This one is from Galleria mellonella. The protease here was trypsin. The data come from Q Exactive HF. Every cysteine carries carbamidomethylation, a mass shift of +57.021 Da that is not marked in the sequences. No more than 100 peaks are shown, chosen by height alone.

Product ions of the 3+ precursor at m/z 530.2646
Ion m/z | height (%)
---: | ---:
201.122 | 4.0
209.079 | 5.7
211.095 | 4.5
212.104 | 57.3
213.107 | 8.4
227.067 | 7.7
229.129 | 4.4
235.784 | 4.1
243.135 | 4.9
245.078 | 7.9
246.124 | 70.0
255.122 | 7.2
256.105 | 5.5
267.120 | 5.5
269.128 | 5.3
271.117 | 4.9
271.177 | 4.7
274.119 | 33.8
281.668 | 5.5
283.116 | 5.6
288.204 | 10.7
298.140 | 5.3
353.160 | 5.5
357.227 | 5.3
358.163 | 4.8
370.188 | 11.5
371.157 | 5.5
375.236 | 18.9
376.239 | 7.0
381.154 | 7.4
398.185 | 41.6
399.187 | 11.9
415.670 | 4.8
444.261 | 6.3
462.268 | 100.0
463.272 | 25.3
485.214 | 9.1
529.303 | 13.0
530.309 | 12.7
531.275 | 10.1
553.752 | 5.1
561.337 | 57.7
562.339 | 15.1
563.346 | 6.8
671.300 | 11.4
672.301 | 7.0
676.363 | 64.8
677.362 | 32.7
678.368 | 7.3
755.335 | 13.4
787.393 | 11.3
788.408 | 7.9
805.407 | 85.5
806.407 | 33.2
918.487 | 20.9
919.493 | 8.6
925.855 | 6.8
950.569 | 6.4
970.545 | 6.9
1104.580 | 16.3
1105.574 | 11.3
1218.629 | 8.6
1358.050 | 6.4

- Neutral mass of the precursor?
  Take the m/z, subtract 1.00728, multiply what remains by 3, and you get 1587.772 Da.

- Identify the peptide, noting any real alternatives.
  SWPNWLEDVSSIR
Assignment confidence: very high
Could also be: none close

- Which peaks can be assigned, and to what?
  * 201.122 = internal SI
* 212.104 = internal PN
* 213.107 = internal PN 13C
* 227.067 = internal ED-H2O
* 243.135 = internal LE
* 245.078 = internal ED
* 246.124 = a(2)
* 256.105 = b(2)-H2O
* 271.177 = y(2)-NH3
* 274.119 = b(2)
* 288.204 = y(2)
* 353.160 = b(3)-H2O
* 357.227 = y(3)-H2O
* 358.163 = internal LED
* 375.236 = y(3)
* 376.239 = y(3) 13C
* 398.185 = internal WPN
* 399.187 = internal WPN 13C
* 444.261 = y(4)-H2O
* 462.268 = y(4)
* 463.272 = y(4) 13C
* 485.214 = b(4)
* 561.337 = y(5)
* 562.339 = y(5) 13C
* 563.346 = y(5) 13C2
* 671.300 = b(5)
* 672.301 = b(5) 13C
* 676.363 = y(6)
* 677.362 = y(6) 13C
* 678.368 = y(6) 13C2
* 755.335 = internal PNWLED
* 787.393 = y(7)-H2O
* 805.407 = y(7)
* 806.407 = y(7) 13C
* 918.487 = y(8)
* 919.493 = y(8) 13C
* 1104.580 = y(9)
* 1105.574 = y(9) 13C

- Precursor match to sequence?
  Compared with the calculated m/z (530.2633), the error amounts to +2.4 ppm.

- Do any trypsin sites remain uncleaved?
  There are none.

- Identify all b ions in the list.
  b2, b4 and b5.

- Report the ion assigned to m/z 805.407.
  mz=805.407; ion=y(7); description=the last 7 residues (EDVSSIR), charge 1+